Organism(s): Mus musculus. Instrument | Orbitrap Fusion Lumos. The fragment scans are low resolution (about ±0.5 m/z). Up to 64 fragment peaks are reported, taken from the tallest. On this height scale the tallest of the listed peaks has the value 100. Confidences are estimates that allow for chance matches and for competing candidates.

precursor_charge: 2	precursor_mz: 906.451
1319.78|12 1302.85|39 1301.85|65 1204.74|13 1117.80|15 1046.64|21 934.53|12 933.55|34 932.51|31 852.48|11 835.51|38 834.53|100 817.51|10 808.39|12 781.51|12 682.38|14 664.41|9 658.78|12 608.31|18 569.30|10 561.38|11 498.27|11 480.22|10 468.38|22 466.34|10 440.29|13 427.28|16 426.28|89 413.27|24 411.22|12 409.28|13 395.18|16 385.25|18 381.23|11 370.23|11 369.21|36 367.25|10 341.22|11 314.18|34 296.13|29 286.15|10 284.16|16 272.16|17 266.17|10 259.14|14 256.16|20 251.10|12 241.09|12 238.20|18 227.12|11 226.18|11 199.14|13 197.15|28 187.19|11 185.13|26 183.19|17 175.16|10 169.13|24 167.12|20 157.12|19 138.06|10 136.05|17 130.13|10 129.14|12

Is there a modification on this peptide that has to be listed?
Yes, specifically phosphorylation on S13.

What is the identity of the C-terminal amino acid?
Arginine (R)

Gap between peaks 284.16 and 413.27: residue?
Subtraction gives 129.11, which matches the residue mass of glutamate (E) (129.04).

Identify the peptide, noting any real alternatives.
VPSEPSALVPELS[+79.9663]PGPR
Confidence: 0.99

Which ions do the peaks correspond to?
157.12 (y1-H2O), 169.13 (a2), 175.16 (y1), 197.15 (b2), 256.16 (a3), 266.17 (b3-H2O), 272.16 (y2), 284.16 (b3), 385.25 (a4), 395.18 (b4-H2O), 409.28 (y4-NH3), 413.27 (b4), 426.28 (y4), 427.28 (y4 iso1), 569.30 (a6), 608.31 (y6-H3PO4 or y11++), 781.51 (b8), 834.53 (y8-H3PO4), 932.51 (y8), 933.55 (y9-H3PO4), 934.53 (y9-H3PO4 iso1), 1046.64 (y10-H3PO4), 1204.74 (y12-H3PO4), 1301.85 (y13-H3PO4), 1302.85 (y13-H3PO4 iso1)

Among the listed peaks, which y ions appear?
y1, y2, y4 and y8.

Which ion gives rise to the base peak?
m/z: 834.53 | Ion: y8-H3PO4 | Description: the last 8 residues (PELSPGPR), charge 1+ after loss of phosphoric acid

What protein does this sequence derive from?
NAC-alpha domain-containing protein 1 (Nacad, Q5SWP3), residues 1429 to 1445.